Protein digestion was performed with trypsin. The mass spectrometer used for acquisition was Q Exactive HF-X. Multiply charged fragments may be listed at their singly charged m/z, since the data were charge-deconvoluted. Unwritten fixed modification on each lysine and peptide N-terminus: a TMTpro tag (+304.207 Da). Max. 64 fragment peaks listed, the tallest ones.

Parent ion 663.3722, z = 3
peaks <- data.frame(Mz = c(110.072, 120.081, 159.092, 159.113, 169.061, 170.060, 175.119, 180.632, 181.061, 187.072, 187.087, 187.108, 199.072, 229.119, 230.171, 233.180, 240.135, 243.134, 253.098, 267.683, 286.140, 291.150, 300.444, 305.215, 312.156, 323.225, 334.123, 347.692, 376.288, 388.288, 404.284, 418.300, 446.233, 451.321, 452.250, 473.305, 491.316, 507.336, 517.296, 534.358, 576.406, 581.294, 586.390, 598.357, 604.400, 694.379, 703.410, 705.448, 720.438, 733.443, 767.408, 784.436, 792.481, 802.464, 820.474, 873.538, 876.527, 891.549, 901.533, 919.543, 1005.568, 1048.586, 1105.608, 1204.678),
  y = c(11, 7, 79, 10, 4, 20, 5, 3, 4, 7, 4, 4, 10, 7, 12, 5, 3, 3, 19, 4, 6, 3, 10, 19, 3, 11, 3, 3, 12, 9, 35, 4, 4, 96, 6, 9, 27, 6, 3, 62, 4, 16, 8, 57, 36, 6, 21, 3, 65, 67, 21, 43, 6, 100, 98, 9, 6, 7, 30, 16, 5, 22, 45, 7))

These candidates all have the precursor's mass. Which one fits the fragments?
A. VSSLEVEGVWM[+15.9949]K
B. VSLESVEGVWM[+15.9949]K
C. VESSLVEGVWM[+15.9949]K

Answer: B

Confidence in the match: very high, 99%
What each peak is: y1 = 451.321; y2 = 598.357; y3 = 784.436; b1 = 404.284; b2 = 491.316; b3 = 604.400; b4 = 733.443; b5 = 820.474; b6 = 919.543; b7 = 1048.586; b8 = 1105.608; b9 = 1204.678; y2-CH4SO = 534.358; y3-CH4SO = 720.438; y3-NH3 = 767.408; y5-CH4SO = 876.527; y6-CH4SO = 1005.568; b2-H2O = 473.305; b3-H2O = 586.390; b5-H2O = 802.464; b6-H2O = 901.533; a1 = 376.288; a3 = 576.406; a4 = 705.448; a5 = 792.481; a6 = 891.549; internal SV-CO = 159.113; internal EG-H2O = 169.061; internal EG = 187.072; internal SV = 187.108; internal VE = 229.119; internal LE = 243.134; internal VEG = 286.140; internal WM[+15.9949] = 334.123; imm W = 159.092; tag ion = 305.215